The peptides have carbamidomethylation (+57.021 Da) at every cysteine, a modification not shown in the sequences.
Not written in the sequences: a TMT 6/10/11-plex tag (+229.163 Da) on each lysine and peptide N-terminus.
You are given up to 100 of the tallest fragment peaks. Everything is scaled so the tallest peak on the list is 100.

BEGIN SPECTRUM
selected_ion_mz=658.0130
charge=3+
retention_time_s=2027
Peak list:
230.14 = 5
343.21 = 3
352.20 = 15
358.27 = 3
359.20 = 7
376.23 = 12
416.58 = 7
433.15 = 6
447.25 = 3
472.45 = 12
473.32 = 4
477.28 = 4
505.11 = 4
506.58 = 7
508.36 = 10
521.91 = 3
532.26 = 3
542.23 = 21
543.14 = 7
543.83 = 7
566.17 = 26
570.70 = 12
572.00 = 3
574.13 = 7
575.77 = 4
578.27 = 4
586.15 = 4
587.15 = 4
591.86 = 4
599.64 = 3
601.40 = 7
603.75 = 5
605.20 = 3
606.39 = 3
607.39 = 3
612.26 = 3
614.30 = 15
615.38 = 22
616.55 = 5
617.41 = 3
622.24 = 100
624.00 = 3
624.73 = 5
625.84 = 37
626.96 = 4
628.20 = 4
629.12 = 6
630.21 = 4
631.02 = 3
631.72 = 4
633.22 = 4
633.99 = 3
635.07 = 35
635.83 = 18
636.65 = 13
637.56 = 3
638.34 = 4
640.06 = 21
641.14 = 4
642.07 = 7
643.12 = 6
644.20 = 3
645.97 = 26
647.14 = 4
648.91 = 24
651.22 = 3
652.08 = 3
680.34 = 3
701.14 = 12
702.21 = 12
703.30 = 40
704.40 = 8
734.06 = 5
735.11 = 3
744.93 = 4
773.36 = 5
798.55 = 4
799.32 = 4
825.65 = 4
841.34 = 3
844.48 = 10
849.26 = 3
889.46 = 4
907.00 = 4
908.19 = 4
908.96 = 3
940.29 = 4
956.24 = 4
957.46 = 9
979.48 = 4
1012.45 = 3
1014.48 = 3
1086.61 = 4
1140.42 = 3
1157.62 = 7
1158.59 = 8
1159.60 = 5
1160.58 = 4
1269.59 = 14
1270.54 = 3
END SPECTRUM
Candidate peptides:
1) TPSPAAEEAGEPETK (highly likely, 90%)
Modifications: only the fixed ones
Formula: C79[13C]8H140N18[15N]2O31
Precursor error: -1.6 ppm
Intensity explained: 21%
Bonds covered: 8 of 14
Neutral mass: 1971.017 Da
Assignments: 352.20 = y4(2+), 376.23 = y1, 477.28 = y2, 542.23 = b9(2+), 570.70 = b10(2+), 606.39 = y3, 612.26 = b4, 635.07 = b11(2+), 703.30 = y4, 704.40 = y4 isotope, 889.46 = y6, 1012.45 = b8, 1140.42 = b10, 1269.59 = b11, 1270.54 = b11 isotope

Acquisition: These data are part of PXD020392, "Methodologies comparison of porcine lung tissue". Origin (species): Sus scrofa domesticus. Experimental condition: material: lung tissue; tmt mix: control and hydrogen sulfide inhalation lung samples; fraction: fraction 4. Proteins were proteolysed with trypsin. The spectra come from Orbitrap Fusion Lumos, and fragmentation was by CID. Expect fragment mass errors of up to 0.5 m/z.